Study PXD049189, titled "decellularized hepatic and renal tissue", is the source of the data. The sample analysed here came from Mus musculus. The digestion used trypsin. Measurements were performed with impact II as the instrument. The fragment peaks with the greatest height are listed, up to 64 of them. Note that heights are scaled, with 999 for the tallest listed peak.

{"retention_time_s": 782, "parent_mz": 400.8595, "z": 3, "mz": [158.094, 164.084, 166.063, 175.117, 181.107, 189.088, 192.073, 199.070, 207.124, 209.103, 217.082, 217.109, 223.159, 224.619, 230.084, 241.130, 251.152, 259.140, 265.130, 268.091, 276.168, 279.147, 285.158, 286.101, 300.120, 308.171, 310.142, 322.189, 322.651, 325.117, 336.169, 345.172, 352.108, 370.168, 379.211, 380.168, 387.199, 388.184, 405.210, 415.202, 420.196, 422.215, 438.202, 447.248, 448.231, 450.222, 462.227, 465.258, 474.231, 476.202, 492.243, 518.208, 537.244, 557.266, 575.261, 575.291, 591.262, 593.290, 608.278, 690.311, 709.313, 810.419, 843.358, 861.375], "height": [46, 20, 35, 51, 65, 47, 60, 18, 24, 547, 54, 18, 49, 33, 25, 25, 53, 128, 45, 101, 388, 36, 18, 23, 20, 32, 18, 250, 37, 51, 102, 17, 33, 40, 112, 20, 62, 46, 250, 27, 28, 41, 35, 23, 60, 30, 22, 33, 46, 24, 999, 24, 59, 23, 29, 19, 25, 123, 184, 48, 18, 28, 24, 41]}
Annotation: 175.12 y1 +R, 276.17 y2 +T, 405.21 y3 +E, 492.24 y4 +S, 593.29 y5 +T, 209.10 b2 +AH, 322.19 b3 +I, 379.21 b4 +G, 608.28 b6 +ND, 158.09 y1-17, 259.14 y2-17, 387.20 y3-18, 388.18 y3-17, 474.23 y4-18, 690.31 y6-18, 861.38 y8-18, 591.26 b6-17, 181.11 a2, 189.09 internal TS, 199.07 internal DT-18, 217.08 internal DT, 251.15 internal HI, 285.16 internal IGN, 308.17 internal HIG, 422.22 internal HIGN
Call: AHIGNDTSETR
Match confidence: 0.99
Could also be: none
Elemental formula: C47H77N17O20
Calculated mass: 1199.5531 Da
Mass error: +3.0 ppm
Explained intensity: 73%
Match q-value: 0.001
From protein: Protein-glutamine gamma-glutamyltransferase 2 (Tgm2, P21981)
Position in protein: 493-503
Protein's organism: Mus musculus
Precursor neutral mass: 1199.557 Da
Order taken from the database: A1-H2, N5-D6